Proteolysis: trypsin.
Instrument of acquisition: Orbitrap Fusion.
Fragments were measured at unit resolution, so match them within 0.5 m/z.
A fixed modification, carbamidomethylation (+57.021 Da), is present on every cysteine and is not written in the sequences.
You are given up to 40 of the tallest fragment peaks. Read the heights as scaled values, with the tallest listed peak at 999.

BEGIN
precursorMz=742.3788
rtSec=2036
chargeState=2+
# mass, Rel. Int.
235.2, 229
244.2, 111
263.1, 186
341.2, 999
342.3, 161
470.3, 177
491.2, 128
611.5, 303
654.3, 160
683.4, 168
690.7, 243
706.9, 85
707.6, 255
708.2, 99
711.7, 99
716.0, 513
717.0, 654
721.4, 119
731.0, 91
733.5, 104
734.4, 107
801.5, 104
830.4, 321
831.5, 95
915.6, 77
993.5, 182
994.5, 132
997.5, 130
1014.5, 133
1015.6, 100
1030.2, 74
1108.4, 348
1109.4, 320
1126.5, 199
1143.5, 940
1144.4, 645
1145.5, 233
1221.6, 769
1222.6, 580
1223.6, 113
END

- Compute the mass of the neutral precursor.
  First m/z − 1.00728, then × 2: 1482.743 Da.

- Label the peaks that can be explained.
  244.2: y2; 341.2: y3; 470.3: y4; 683.4: y6; 830.4: y7; 993.5: y8; 1108.4: y9; 1221.6: y10; 611.5: y10²⁺; 263.1: b2; 491.2: b4; 654.3: b5; 801.5: b6; 915.6: b7; 1014.5: b8; 1143.5: b9; 997.5: b8-NH3; 1126.5: b9-NH3; 235.2: a2; 733.5: p-H2O²⁺; 831.5: y7 isotope; 994.5: y8 isotope; 1015.6: b8 isotope; 1144.4: b9 isotope; 1222.6: y10 isotope

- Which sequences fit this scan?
  1. YVLDYFNVEPPK, probability 99%